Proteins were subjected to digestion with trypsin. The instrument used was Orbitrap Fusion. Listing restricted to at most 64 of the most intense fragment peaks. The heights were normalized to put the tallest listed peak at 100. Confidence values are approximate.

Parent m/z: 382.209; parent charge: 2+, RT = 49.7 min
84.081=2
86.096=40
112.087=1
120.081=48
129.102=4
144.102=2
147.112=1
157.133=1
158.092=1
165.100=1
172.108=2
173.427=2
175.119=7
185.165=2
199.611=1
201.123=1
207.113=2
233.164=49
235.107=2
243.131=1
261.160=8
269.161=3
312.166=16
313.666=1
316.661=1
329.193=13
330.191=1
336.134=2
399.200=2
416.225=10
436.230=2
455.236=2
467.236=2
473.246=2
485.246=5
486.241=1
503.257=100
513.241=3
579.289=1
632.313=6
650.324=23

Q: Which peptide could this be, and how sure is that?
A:
1) LFSSPGR, probability 0.99

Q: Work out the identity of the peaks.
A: y1 +R (175.119), y3 +PG (329.193), y4 +S (416.225), y5 +S (503.257), y6 +F (650.324), b2 +LF (261.160), y1-NH3 (158.092), y3-NH3 (312.166), y4-NH3 (399.200), y4-H2O++ (199.611), y5-H2O (485.246), y6-H2O (632.313), y6-H2O++ (316.661), a2 (233.164), int FS-CO (207.113), int FS (235.107), Imm-L/I (86.096), Imm-R-NH3 (112.087), Imm-F (120.081)

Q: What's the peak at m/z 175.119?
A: That's y1 at m/z 175.119, in other words the last residue (R), charge 1+.